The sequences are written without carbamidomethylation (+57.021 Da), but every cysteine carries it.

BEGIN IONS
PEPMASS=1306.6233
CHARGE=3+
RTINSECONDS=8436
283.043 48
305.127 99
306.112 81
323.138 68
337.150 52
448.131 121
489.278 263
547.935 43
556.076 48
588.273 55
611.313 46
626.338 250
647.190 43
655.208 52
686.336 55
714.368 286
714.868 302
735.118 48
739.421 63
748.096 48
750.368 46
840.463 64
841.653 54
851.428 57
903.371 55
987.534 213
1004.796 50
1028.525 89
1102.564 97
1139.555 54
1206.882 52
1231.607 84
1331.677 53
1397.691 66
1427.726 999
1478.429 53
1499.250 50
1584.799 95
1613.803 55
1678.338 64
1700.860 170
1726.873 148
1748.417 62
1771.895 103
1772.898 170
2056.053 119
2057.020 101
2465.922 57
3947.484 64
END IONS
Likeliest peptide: SMSCPSTGLTEENLNQIGQVASSVPVEDFTIHGGLSR (prob. 90%)
Elemental formula: C164H265N47O60S2; Calculated monoisotopic mass: 3916.8571 Da; Precursor mass error: -2.3 ppm; Backbone bonds with an ion: 15 of 36; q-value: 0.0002; From protein: 2-oxoglutarate dehydrogenase complex component E1 (OGDH, A0A671TLQ0); Location: 632-668; Organism: Sparus aurata; Precursor neutral mass: 3916.848 Da
Peak labels:
y5	489.278
y6	626.338
y7	739.421
y8	840.463
y9	987.534
y10	1102.564
y11	1231.607
y13	1427.726
y13++	714.368
y16	1700.860
y17	1771.895
y20	2056.053
y20++	1028.525
y28++	1499.250
y32++	1678.338
y33++	1726.873
b3	306.112
b4-H2O	448.131
b9-H2O	903.371
y13++ isotope	714.868
y17 isotope	1772.898

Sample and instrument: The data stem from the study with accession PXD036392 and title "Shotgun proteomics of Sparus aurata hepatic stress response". Sample species: Sparus aurata. Digestion was done with trypsin. Recorded on Q Exactive.